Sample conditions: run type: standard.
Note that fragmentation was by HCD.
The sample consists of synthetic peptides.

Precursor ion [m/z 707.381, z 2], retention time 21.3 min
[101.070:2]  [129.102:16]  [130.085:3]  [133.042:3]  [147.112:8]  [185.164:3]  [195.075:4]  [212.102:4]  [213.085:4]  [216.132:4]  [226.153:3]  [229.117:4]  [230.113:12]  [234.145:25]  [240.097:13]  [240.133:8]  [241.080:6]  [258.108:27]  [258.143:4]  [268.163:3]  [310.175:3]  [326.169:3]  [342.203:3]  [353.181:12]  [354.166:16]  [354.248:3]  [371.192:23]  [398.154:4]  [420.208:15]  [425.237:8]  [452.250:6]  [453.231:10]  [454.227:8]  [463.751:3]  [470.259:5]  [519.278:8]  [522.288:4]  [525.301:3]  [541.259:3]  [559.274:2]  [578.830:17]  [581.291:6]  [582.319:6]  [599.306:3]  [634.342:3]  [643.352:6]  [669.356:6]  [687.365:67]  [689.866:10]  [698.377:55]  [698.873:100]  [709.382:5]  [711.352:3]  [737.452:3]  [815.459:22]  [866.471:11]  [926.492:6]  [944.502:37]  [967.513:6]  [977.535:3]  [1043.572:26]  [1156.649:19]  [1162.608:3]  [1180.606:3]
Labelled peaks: 147.112 y1 +K | 234.145 y2 +S | 420.208 y4 +GE | 519.278 y5 +V | 687.365 y7 +PA | 815.459 y8 +K | 944.502 y9 +E | 1043.572 y10 +V | 522.288 y10²⁺ | 1156.649 y11 +L | 578.830 y11²⁺ | 643.352 y12²⁺ +E | 258.108 b2 +QE | 371.192 b3 +L | 470.259 b4 +V | 599.306 b5 +E | 129.102 y1-H2O | 130.085 y1-NH3 | 216.132 y2-H2O | 669.356 y7-H2O | 926.492 y9-H2O | 463.751 y9-H2O²⁺ | 240.097 b2-H2O | 241.080 b2-NH3 | 353.181 b3-H2O | 354.166 b3-NH3 | 452.250 b4-H2O | 453.231 b4-NH3 | 581.291 b5-H2O | 709.382 b6-H2O | 977.535 b9-NH3 | 1162.608 b11-H2O | 101.070 a1 | 230.113 a2 | 698.377 prec-H2O²⁺ | 698.873 prec-NH3²⁺ | 226.153 int(KP) | 229.117 int(VE) | 240.133 int(EK-H2O) | 258.143 int(EK) | 268.163 int(PAV) | 342.203 int(ELV) | 454.227 int(PAVGE) | 541.259 int(PAVGES)
Candidate peptides:
  QELVEKPAVGESK	confident
Formula: C61H104N16O22
Calculated monoisotopic mass: 1412.7511 Da
Matched intensity: 88%
Backbone bonds with an ion: 10 of 12
Order not fixed by the main ion series: P7-A8, G10-E11